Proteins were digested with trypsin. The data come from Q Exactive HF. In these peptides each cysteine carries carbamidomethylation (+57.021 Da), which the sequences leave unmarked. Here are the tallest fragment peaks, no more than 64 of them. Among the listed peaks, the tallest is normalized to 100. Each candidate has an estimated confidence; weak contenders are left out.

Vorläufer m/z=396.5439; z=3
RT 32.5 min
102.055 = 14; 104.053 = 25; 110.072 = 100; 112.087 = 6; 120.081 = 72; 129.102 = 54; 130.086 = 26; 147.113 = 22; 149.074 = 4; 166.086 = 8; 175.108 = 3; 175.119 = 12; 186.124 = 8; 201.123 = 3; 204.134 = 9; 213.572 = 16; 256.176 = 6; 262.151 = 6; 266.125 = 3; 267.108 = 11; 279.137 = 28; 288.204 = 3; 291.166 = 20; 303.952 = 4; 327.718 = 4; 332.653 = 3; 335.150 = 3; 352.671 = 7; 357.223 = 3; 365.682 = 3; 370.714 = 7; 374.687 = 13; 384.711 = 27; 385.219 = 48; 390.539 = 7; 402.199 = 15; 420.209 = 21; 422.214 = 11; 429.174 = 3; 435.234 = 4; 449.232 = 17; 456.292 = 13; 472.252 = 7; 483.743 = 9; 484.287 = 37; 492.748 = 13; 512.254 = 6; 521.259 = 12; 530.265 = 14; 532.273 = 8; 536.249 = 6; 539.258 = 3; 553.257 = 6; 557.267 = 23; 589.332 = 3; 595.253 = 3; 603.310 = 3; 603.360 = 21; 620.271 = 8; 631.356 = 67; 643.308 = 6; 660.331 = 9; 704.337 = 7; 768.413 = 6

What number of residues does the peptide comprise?
It contains 10 residues.

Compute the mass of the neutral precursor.
The expression (m/z − 1.00728) × 3 evaluates to 1186.610 Da.

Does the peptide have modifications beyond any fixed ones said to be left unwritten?
No modifications to list.

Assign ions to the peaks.
102.055 is imm. E, 110.072 is imm. H, 112.087 is imm. R-NH3, 120.081 is b2-NH3(2+), 129.102 is y1-H2O, 130.086 is y1-NH3, 147.113 is y1, 186.124 is y2-H2O, 204.134 is y2, 256.176 is b2, 267.108 is internal HE, 279.137 is y5(2+), 291.166 is y3, 352.671 is y6(2+), 357.223 is a3, 384.711 is b6(2+), 385.219 is b3, 390.539 is precursor-H2O(3+), 402.199 is y4-H2O, 420.209 is y4, 449.232 is b7(2+), 456.292 is a4, 483.743 is b8-H2O(2+), 484.287 is b4, 492.748 is b8(2+), 512.254 is b9-H2O(2+), 521.259 is b9(2+), 539.258 is y5-H2O, 557.267 is y5, 603.360 is a5, 631.356 is b5, 704.337 is y6, 768.413 is b6

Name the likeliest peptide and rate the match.
RVEVFHESGK, 99%